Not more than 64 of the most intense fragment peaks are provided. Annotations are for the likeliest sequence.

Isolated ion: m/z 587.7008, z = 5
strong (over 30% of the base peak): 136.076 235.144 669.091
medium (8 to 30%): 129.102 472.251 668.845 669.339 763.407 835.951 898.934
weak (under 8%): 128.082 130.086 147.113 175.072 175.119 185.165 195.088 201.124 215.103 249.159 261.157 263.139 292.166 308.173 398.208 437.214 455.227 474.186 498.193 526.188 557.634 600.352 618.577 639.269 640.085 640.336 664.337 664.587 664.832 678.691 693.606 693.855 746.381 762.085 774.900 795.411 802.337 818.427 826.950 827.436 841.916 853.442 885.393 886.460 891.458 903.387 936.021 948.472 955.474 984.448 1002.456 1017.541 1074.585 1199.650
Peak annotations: 147.113 y1, 261.157 y2, 472.251 y4, 600.352 y5, 763.407 y6, 835.951 y14 2+, 557.634 y14 3+, 936.021 y16 2+, 1017.541 y17 2+, 678.691 y17 3+, 762.085 y19 3+, 891.458 y23 3+, 263.139 b2, 129.102 y1-H2O, 130.086 y1-NH3, 455.227 y4-NH3, 292.166 y5-NH3 2+, 746.381 y6-NH3, 826.950 y14-H2O 2+, 827.436 y14-NH3 2+, 235.144 a2, 195.088 int. GH, 201.124 int. TV, 215.103 int. VD, 308.173 int. GHL, 437.214 int. EGHL, 136.076 Y immonium
Peptide candidates:
  YVDSEGHLYTVPIREQGNIYKPNNK [0.90]
PTMs: none
Chemical formula: C131H200N36O41
Calculated monoisotopic mass: 2933.4672 Da
Backbone bonds with an ion: 10 of 24
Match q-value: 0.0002
Measured neutral mass: 2933.468 Da

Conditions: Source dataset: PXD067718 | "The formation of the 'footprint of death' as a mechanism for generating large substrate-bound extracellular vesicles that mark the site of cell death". The sample was obtained from Homo sapiens. Conditions of this sample: strain: A431; treatment: BH3-mimetic cocktail (ABT-737 plus S63845); dose: 2.5 µM ABT-737, 0.5 µM S63845. The proteins were cleaved with trypsin. The instrument in this experiment was Orbitrap Eclipse; ions were fragmented by HCD.